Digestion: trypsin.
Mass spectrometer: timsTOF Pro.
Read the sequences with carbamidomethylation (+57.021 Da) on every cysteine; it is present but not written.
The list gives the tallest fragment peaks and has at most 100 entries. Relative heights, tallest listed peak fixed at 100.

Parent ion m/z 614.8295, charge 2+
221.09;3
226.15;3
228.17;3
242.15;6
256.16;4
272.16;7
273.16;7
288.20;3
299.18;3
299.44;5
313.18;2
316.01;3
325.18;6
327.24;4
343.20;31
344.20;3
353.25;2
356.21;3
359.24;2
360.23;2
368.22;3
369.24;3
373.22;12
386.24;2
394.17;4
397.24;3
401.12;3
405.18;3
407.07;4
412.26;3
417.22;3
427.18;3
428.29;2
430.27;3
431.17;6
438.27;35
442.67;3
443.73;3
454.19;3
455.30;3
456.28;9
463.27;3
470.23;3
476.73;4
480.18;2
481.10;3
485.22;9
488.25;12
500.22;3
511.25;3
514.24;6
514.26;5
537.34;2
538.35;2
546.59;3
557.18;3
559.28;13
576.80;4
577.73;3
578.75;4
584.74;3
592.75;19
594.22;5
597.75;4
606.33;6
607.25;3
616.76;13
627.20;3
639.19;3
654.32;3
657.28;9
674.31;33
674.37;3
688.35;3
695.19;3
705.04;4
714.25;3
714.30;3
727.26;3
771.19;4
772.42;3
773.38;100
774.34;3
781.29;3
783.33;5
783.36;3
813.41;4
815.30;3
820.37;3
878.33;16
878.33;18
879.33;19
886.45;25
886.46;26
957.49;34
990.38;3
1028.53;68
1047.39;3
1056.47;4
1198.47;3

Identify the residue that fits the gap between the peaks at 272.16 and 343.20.
A residue mass of 71.04, that of alanine (A), matches the observed gap of 71.04.

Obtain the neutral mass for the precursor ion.
It comes to 1227.644 Da, via (m/z − 1.00728) × 2.

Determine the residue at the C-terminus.
R, that is, arginine.

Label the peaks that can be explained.
272.16 is b3, 325.18 is b4-H2O, 343.20 is b4, 373.22 is y3, 438.27 is b5-H2O, 443.73 is y8^2, 456.28 is b5, 470.23 is y4-H2O, 488.25 is y4, 537.34 is b6-H2O, 559.28 is y5, 606.33 is parent-NH3^2, 657.28 is y6-NH3, 674.31 is y6, 773.38 is y7, 886.46 is y8, 957.49 is y9, 1028.53 is y10

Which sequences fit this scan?
TVAAIVDADPTR (secure)

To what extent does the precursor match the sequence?
By calculation the m/z is 614.8302, which means an error of -1.2 ppm.

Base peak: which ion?
You are looking at y7 at m/z 773.38, which corresponds to the last 7 residues (VDADPTR), charge 1+.

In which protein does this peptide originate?
UDP-perosamine 4-acetyl transferase PerB (perB, A0A0H3C781), residues 32 to 43.

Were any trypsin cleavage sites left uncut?
Zero missed sites.